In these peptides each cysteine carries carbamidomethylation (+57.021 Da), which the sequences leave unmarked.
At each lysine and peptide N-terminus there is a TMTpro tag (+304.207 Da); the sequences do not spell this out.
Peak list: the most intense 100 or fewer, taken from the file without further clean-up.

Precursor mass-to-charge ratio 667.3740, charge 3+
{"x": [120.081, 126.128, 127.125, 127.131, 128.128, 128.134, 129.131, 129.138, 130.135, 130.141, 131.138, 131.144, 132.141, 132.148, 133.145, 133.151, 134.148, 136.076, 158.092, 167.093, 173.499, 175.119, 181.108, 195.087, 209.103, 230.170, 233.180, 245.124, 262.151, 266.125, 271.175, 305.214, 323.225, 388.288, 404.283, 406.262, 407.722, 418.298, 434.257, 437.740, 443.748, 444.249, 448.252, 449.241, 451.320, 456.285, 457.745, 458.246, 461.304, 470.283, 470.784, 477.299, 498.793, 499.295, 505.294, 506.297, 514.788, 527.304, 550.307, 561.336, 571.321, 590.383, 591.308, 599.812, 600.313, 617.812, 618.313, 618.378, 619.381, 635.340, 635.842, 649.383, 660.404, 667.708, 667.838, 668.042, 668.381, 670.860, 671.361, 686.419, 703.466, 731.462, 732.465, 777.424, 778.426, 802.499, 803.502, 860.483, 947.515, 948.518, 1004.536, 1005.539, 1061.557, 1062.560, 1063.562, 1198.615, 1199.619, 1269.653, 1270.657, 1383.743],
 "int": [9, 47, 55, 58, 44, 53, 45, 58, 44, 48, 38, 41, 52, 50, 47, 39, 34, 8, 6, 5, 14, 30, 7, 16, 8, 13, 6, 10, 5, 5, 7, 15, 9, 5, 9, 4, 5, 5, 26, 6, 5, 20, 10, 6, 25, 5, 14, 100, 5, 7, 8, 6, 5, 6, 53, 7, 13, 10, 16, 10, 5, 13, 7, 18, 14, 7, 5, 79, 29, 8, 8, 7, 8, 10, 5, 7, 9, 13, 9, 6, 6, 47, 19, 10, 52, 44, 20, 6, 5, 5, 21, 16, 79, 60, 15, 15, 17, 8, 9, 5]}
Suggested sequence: EAILAHGGSEAVLSVSR
Est. probability: 99%
Mods: only the fixed ones; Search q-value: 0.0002; Species: Rattus norvegicus; Neutral mass: 1999.100 Da; Order not shown by the fragments: S14-V15
Ion assignments:
175.119,y1+
262.151,y2+
448.252,y4+
561.336,y5+
660.404,y6+
860.483,y8+
947.515,y9+
1004.536,y10+
1061.557,y11+
1198.615,y12+
599.812,y12++
434.257,b1+
505.294,b2+
618.378,b3+
731.462,b4+
802.499,b5+
470.283,b6++
498.793,b7++
527.304,b8++
635.340,b10++
670.860,b11++
158.092,y1-NH3+
245.124,y2-NH3+
406.262,a1+
477.299,a2+
590.383,a3+
703.466,a4+
167.093,int. HG-CO
181.108,int. AH-CO
195.087,int. HG
209.103,int. AH
266.125,int. AHG
305.214,tag ion
126.128,tag reporter
127.125,tag reporter
127.131,tag reporter
128.128,tag reporter
128.134,tag reporter
129.131,tag reporter
129.138,tag reporter
130.135,tag reporter
130.141,tag reporter
131.138,tag reporter
131.144,tag reporter
132.141,tag reporter
132.148,tag reporter
133.145,tag reporter
133.151,tag reporter
134.148,tag reporter
470.784,b6++ 13C
499.295,b7++ 13C
506.297,b2+ 13C
600.313,y12++ 13C
619.381,b3+ 13C
635.842,b10++ 13C
671.361,b11++ 13C
732.465,b4+ 13C
803.502,b5+ 13C
948.518,y9+ 13C
1005.539,y10+ 13C
1062.560,y11+ 13C
1063.562,y11+ 13C2
1199.619,y12+ 13C

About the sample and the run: Organism: Rattus norvegicus. Proteins were proteolysed with trypsin. MS instrument: Orbitrap Fusion | fragmentation: HCD.